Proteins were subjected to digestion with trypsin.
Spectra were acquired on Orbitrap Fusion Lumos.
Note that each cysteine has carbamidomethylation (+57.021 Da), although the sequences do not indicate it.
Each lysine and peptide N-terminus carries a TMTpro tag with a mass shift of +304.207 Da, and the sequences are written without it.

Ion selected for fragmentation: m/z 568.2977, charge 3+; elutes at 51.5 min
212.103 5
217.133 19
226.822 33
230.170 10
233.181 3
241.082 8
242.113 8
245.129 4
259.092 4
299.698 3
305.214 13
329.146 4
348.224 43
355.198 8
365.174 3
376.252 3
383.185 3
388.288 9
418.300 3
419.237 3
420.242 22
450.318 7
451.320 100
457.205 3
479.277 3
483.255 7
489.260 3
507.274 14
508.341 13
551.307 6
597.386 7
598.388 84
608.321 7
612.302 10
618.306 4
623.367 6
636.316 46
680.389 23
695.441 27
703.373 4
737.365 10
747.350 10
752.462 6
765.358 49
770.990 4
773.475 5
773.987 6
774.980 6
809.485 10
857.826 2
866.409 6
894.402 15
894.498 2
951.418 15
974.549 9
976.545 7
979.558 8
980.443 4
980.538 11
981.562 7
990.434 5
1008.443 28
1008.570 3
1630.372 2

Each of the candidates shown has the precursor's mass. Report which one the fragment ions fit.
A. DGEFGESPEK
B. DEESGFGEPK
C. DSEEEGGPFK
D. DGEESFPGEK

DSEEEGGPFK, listed as C. For the b and y ions, the match counts are 2 for A, 3 for B, 14 for C and 2 for D.

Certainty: very strong, 99%
Annotation:
y1 451.320
y2 598.388
b4 765.358
b3 636.316
y3++ 348.224
b7 1008.443
y3 695.441
b1 420.242
int(PF-CO) 217.133
b5 894.402
b6 951.418
b2 507.274
cleaved tag 305.214
y5 809.485
b4-H2O 747.350
a4 737.365
int(EE-H2O) 241.082
a3 608.321
y4 752.462
a5 866.409
int(GGP) 212.103
b7-H2O 990.434
int(PF) 245.129
a7 980.443
int(EE) 259.092
b3-H2O 618.306
b2-H2O 489.260
a2 479.277
y2++ 299.698